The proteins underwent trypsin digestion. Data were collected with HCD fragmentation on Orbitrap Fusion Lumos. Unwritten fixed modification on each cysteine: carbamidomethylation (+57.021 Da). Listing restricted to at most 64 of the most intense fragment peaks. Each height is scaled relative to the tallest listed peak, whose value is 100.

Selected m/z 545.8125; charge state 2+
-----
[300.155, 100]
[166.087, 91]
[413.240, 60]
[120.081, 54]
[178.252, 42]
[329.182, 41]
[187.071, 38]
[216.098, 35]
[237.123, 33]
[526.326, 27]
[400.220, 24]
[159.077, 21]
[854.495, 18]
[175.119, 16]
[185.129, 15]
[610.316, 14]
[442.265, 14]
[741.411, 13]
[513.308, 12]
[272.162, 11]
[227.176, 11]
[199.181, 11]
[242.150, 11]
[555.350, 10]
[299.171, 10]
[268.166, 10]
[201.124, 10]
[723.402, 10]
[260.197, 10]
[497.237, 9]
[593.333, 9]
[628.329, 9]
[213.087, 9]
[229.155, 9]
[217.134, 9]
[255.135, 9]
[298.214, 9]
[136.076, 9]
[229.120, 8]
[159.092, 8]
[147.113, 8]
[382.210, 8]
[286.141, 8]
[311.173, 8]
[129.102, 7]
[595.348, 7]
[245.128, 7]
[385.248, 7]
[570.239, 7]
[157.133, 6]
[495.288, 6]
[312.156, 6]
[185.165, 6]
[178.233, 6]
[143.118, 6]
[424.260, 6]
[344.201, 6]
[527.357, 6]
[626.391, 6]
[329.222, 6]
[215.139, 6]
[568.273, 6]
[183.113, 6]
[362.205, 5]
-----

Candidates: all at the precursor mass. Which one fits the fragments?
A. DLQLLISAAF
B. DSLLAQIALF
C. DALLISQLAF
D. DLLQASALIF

It is C, DALLISQLAF. Counting the matched b and y ions gives 4 for A, 3 for B, 8 for C and 3 for D.

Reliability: 0.99
Annotation:
166.087,y1
237.123,y2
187.071,b2
300.155,b3
413.240,b4
526.326,b5
741.411,b7
854.495,b8
595.348,b6-H2O
723.402,b7-H2O
159.077,a2
272.162,a3
385.248,a4
157.133,internal AL-CO
183.113,internal IS-H2O
185.129,internal AL
199.181,internal LL-CO
201.124,internal IS
216.098,internal SQ
227.176,internal LL
242.150,internal QL
298.214,internal ALL
311.173,internal ISQ-H2O
329.182,internal ISQ
400.220,internal SQLA
442.265,internal LISQ
120.081,F immonium